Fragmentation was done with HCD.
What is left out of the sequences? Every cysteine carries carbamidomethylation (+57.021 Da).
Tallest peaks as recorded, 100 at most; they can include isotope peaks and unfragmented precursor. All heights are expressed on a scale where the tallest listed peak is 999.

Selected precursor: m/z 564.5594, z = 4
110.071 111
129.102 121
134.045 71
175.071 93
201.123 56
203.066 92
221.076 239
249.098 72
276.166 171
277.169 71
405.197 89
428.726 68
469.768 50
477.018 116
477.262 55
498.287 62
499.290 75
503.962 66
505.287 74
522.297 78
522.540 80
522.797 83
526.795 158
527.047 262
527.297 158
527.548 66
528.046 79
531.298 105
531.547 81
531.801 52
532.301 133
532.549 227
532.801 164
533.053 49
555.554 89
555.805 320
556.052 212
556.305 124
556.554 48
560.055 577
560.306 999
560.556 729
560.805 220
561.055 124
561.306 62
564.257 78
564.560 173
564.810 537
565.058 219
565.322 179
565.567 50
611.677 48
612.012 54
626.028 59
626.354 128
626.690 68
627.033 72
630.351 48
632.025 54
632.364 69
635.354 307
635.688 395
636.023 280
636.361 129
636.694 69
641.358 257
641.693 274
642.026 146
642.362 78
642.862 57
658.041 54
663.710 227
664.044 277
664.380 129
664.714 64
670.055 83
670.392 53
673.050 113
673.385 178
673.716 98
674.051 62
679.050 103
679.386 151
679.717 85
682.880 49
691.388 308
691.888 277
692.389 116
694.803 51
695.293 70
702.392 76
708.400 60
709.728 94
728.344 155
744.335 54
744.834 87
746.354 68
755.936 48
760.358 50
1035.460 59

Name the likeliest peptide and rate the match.
EHRPPEKPPRPPRPLHLSD
Certainty: 99%

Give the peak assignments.
134.045 is y1 | 221.076 is y2 | 691.388 is y12(2+) | 503.962 is y13(3+) | 611.677 is y16(3+) | 663.710 is y17(3+) | 532.301 is y18(4+) | 746.354 is b6 | 641.358 is b16(3+) | 679.050 is b17(3+) | 203.066 is y2-H2O | 682.880 is y12-NH3(2+) | 249.098 is b2-H2O | 405.197 is b3-H2O | 728.344 is b6-H2O | 428.726 is b7-H2O(2+) | 560.055 is p-H2O(4+) | 560.306 is p-NH3(4+) | 564.560 is p(4+) | 110.071 is immonium H | 532.549 is y18(4+)+i | 532.801 is y18(4+)+2i | 533.053 is y18(4+)+3i | 560.556 is p-NH3(4+)+i | 560.805 is p-NH3(4+)+2i | 561.055 is p-NH3(4+)+3i | 612.012 is y16(3+)+i | 641.693 is b16(3+)+i | 642.026 is b16(3+)+2i | 642.362 is b16(3+)+3i | 664.044 is y17(3+)+i | 664.380 is y17(3+)+2i | 664.714 is y17(3+)+3i | 679.386 is b17(3+)+i | 679.717 is b17(3+)+2i | 691.888 is y12(2+)+i | 692.389 is y12(2+)+2i